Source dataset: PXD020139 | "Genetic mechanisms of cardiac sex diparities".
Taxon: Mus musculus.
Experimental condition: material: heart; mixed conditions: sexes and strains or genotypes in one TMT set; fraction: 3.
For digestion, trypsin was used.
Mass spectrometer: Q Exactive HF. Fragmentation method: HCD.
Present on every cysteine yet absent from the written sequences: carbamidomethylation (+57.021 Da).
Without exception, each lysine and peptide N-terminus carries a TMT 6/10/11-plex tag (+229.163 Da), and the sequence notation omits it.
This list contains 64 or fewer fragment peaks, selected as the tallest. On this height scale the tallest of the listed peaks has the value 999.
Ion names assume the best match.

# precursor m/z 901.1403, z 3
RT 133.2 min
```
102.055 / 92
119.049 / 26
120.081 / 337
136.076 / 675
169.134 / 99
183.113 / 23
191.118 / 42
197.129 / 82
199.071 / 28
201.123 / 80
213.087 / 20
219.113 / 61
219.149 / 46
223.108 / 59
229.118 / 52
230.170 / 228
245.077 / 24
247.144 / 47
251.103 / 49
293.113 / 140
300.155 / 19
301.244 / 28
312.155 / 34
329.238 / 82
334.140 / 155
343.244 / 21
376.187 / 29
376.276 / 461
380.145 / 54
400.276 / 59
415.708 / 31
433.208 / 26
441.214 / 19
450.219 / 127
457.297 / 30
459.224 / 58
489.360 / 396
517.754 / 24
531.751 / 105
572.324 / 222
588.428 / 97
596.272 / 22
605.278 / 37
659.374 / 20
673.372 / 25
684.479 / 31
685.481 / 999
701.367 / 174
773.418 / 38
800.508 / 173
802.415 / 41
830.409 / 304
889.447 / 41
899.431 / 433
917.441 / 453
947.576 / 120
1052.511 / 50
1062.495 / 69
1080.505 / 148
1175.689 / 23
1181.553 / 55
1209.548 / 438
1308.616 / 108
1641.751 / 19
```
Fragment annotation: 376.276 (y(1)+) | 489.360 (y(2)+) | 588.428 (y(3)+) | 685.481 (y(4)+) | 343.244 (y(4)++) | 800.508 (y(5)+) | 947.576 (y(6)+) | 1175.689 (y(8)+) | 329.238 (b(1)+) | 400.276 (b(2)+) | 457.297 (b(3)+) | 572.324 (b(4)+) | 701.367 (b(5)+) | 830.409 (b(6)+) | 917.441 (b(7)+) | 1080.505 (b(8)+) | 1209.548 (b(9)+) | 1308.616 (b(10)+) | 1641.751 (b(13)+) | 899.431 (b(7)-H2O+) | 1062.495 (b(8)-H2O+) | 301.244 (a(1)+) | 673.372 (a(5)+) | 802.415 (a(6)+) | 889.447 (a(7)+) | 1052.511 (a(8)+) | 1181.553 (a(9)+) | 169.134 (int PV-CO) | 191.118 (int FA-CO) | 197.129 (int PV) | 201.123 (int EV-CO) | 213.087 (int DP) | 219.113 (int FA) | 219.149 (int VF-CO) | 223.108 (int SY-CO) | 229.118 (int EV) | 245.077 (int DE) | 247.144 (int VF) | 251.103 (int SY) | 293.113 (int YE) | 300.155 (int ADL) | 312.155 (int DPV) | 334.140 (int FAD) | 376.187 (int EVF) | 380.145 (int ESY) | 433.208 (int VFAD) | 459.224 (int FDPV) | 102.055 (imm(E)) | 120.081 (imm(F)) | 136.076 (imm(Y)) | 230.170 (intact tag)
Proposed peptides:
- VAGDEESYEVFADLFDPVIK | confident, 99%
Elemental formula: C119[13C]8H191N23[15N]2O39 | Calculated monoisotopic mass: 2700.3940 Da | Intensity explained: 93% | Bond coverage: 18 of 19 | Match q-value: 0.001 | Protein: Creatine kinase S-type, mitochondrial (Ckmt2, Q6P8J7) | Position in protein: 109-128 | Residues the ladder does not order: F11-A12